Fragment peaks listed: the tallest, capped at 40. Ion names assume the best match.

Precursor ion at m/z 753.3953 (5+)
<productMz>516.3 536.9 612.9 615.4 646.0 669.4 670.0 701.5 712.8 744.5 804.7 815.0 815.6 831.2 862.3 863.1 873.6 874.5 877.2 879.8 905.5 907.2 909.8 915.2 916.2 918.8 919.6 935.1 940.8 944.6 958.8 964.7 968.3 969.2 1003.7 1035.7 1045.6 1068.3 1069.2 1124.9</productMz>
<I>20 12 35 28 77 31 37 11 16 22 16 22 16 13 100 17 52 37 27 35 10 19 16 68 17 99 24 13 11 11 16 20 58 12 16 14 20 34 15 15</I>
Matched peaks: 862.3 is b17++; 918.8 is b18++; 915.2 is y17++; 968.3 is b19++; 873.6 is y8; 874.5 is y8 isotope; 1068.3 is b21++; 615.4 is y6; 744.5 is y7; 815.0 is y15++; 964.7 is y18++; 516.3 is y5; 1045.6 is y10; 1003.7 is b20++; 804.7 is b16++; 1124.9 is b22++; 701.5 is y13++ or b7; 944.6 is y9
Top hit: LN[+0.9840]GGAMRVPTPNVSLVDLVAELNQEVTAEEVNAALK (confidence 30%); or LNGGAMR[+0.9840]VPTPNVSLVDLVAELNQEVTAEEVNAALK (confidence 5%)

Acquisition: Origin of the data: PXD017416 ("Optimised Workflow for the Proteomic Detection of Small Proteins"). The sample was sourced from Bacillus subtilis subsp. subtilis str. 168. It compares small protein enrichment on small-pore solid phase material, alternative proteases to trypsin (Lys-C, Arg-C, chymotrypsin) and a proteogenomic search database, and applies the protocol to cells grown under 14 conditions. Experimental condition: strain: 168 trp+; material: cells (intracellular proteins); extract: Lys-C digest; method: LTQ Orbitrap Elite, CID. Proteolysis: trypsin. How were the ions fragmented? By CID. Fragment m/z values are accurate only to about 0.5.